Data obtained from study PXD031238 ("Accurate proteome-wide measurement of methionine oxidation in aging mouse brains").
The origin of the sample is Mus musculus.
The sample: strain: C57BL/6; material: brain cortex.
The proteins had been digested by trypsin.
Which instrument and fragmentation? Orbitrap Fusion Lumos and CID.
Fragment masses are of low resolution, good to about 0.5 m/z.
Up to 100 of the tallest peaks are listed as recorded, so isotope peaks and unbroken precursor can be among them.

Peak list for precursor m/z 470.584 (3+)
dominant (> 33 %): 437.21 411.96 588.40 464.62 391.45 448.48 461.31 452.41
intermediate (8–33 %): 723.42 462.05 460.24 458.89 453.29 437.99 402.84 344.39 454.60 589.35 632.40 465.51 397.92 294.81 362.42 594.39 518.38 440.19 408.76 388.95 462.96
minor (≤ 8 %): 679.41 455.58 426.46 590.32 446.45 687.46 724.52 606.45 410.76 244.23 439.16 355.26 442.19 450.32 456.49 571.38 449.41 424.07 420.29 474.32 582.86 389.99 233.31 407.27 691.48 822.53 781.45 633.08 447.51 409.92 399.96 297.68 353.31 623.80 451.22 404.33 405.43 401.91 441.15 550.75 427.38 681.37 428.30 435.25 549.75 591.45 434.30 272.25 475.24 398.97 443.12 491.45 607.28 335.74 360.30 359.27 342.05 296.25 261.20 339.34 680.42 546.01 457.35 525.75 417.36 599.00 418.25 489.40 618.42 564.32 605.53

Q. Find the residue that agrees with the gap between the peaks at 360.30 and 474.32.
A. A gap of 114.02 fits asparagine (N), residue mass 114.04.

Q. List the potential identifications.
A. LHTLEEVNNNVK
Reliability: secure
Lower-ranked matches: none found

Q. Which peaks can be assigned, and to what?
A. 360.30: y3; 474.32: y4; 588.40: y5; 294.81: y5(2+); 687.46: y6; 344.39: y6(2+); 408.76: y7(2+); 594.39: b5; 723.42: b6; 362.42: b6(2+); 822.53: b7; 411.96: b7(2+); 632.40: b11(2+); 402.84: b7-H2O(2+); 464.62: prec-H2O(3+); 589.35: y5+i; 724.52: b6+i

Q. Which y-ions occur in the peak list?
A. y3, y4, y5, y6 and y7.

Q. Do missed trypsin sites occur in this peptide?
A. It has none.

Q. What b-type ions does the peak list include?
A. b5, b6, b7 and b11.

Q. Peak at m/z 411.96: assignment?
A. For m/z 411.96, the assignment is b7(2+): the first 7 residues (LHTLEEV), charge 2+.